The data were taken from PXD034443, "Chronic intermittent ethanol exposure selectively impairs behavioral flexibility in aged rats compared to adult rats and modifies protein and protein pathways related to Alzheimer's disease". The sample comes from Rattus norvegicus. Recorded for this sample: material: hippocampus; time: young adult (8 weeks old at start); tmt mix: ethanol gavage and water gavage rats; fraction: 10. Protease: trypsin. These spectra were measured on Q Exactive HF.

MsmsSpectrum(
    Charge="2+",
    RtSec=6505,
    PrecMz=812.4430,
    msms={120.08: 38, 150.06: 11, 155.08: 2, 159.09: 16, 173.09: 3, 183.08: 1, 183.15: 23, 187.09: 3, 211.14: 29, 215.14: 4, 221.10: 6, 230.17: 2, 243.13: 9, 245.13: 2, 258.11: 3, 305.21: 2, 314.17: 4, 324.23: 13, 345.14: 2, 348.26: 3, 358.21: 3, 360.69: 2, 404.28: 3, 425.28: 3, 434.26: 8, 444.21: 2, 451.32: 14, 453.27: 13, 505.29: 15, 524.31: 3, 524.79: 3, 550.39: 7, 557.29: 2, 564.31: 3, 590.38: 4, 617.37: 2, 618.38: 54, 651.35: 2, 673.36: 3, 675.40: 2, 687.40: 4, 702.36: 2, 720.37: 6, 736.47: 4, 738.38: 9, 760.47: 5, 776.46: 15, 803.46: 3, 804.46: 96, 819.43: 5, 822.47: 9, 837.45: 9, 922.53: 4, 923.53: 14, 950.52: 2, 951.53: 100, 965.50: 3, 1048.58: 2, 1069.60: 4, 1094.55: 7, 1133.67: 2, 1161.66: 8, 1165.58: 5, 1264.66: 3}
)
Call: [TMTpro]-EALWFPLLEAM - 0.99
Precursor mass error: +0.7 ppm; Matched intensity: 77%; Bonds covered: 9 of 10; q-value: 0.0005; Peptide ends: one end was not made by the enzyme
Assignments: imm(F) = 120.08, y1 = 150.06, imm(W) = 159.09, internal-PL-CO = 183.15, internal-PL = 211.14, internal-LE-CO = 215.14, y2 = 221.10, internal-LE = 243.13, internal-FP = 245.13, whole tag = 305.21, internal-LEA = 314.17, internal-PLL = 324.23, internal-FPL = 358.21, b1 = 434.26, internal-PLLE = 453.27, b2 = 505.29, internal-PLLEA = 524.31, a3 = 590.38, b3 = 618.38, y6 = 673.36, a4 = 776.46, b4 = 804.46, a5 = 923.53, b5 = 951.53, b6 = 1048.58, a7 = 1133.67, b7 = 1161.66